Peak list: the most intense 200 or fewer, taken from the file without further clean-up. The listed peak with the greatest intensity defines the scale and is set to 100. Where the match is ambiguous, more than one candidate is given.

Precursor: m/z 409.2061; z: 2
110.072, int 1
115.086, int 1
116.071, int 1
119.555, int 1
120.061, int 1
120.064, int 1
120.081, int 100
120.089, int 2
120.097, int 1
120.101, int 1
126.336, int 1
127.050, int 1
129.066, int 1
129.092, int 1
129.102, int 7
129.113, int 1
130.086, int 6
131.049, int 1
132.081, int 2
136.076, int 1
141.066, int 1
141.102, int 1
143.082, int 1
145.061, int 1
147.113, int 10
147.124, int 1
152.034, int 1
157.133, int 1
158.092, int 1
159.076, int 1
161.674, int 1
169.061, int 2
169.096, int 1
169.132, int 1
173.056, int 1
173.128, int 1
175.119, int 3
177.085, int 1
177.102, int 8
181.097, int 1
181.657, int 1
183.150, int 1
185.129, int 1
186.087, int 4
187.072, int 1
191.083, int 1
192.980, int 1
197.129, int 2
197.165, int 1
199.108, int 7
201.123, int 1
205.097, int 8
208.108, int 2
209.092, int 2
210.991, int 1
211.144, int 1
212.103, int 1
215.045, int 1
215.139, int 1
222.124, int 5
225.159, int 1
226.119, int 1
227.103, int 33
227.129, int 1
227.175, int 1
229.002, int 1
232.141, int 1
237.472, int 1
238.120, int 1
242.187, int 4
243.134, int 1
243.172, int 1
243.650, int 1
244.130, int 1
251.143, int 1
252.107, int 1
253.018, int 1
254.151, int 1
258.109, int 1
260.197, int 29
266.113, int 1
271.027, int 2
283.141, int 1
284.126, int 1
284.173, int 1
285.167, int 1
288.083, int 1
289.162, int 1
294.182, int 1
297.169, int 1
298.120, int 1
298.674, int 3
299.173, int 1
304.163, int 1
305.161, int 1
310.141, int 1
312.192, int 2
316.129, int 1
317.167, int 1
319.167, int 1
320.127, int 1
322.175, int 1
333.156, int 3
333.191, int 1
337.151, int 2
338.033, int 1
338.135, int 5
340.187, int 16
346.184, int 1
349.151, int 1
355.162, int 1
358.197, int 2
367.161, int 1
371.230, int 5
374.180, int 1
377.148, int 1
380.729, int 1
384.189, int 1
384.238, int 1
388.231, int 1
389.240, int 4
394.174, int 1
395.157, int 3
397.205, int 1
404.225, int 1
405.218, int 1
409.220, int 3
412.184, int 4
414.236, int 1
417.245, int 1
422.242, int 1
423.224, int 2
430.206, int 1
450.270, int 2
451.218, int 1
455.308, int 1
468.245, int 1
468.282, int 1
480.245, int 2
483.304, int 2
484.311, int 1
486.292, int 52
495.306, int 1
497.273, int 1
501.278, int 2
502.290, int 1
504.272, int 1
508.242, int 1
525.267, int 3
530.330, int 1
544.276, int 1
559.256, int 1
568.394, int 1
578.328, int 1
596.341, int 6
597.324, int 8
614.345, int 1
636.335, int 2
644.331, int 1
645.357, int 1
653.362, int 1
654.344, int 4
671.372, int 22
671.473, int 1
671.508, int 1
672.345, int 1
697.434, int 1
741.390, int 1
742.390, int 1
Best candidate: DGDLLER 90%
Chemical formula: C33H56N10O14 | Precursor mass error: -0.1 ppm | Matched intensity: 2% | Bond coverage: 5 of 6 | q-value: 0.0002 | Protein match: Multifunctional non-homologous end joining DNA repair protein LigD (ligD, P9WNV3) | Taxon: Mycobacterium tuberculosis | Neutral mass: 816.398 Da
Fragment ions:
175.119 → y1
304.163 → y2
417.245 → y3
530.330 → y4
645.357 → y5
173.056 → b2
288.083 → b3
158.092 → y1-17
145.061 → a2
129.113 → R immonium
Looks chimeric with: FGQPEIK (2+), giving y1 147.113, b2 205.097, y2 260.197, b3 333.156, y3 389.240, b4 430.206, y4 486.292, y6 671.372

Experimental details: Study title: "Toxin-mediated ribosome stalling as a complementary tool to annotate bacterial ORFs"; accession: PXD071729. The sample was prepared from Mycobacterium tuberculosis H37Rv. Proteins were digested with trypsin. MS/MS acquired on Orbitrap Eclipse.